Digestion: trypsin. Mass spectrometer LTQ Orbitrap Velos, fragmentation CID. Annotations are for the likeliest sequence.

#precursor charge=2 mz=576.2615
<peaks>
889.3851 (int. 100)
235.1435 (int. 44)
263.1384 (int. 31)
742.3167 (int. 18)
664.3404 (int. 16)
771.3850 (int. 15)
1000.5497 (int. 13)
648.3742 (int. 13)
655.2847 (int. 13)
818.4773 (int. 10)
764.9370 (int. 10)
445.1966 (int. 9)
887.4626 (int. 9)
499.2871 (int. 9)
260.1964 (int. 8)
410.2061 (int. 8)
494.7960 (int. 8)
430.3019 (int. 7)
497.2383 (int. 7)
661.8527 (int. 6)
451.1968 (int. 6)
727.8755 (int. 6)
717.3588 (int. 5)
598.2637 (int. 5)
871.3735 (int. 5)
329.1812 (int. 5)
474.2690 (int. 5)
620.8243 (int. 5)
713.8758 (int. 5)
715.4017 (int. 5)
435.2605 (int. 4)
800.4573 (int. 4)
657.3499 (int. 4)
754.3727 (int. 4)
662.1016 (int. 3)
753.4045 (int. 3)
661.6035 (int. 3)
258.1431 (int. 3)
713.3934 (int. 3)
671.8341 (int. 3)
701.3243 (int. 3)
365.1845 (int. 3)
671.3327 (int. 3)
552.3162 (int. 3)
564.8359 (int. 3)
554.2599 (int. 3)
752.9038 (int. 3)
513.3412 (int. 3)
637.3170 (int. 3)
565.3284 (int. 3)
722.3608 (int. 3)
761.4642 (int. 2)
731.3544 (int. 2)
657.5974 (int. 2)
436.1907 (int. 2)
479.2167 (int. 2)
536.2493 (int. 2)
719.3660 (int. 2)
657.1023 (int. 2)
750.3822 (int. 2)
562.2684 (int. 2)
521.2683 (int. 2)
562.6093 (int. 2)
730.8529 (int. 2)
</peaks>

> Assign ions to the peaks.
{"y5": 451.1968, "y6 +F": 598.2637, "y7 +G": 655.2847, "y8 +S": 742.3167, "y9 +F": 889.3851, "y9(2+)": 445.1966, "b2 +YV": 263.1384, "b3 +F": 410.2061, "b4 +S": 497.2383, "b5 +G": 554.2599, "b6 +F": 701.3243, "y9-18": 871.3735, "y9-18(2+)": 436.1907, "b5-18": 536.2493, "a2": 235.1435}

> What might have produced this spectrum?
  YVFSGFGCSGK (confidence 99%)

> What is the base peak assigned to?
At m/z 889.3851: y9, corresponding to the last 9 residues (FSGFGCSGK), charge 1+.

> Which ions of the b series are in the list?
b2, b3, b4, b5 and b6.

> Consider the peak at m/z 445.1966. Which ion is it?
The peak at m/z 445.1966 is the ion y9(2+), which here means the last 9 residues (FSGFGCSGK), charge 2+.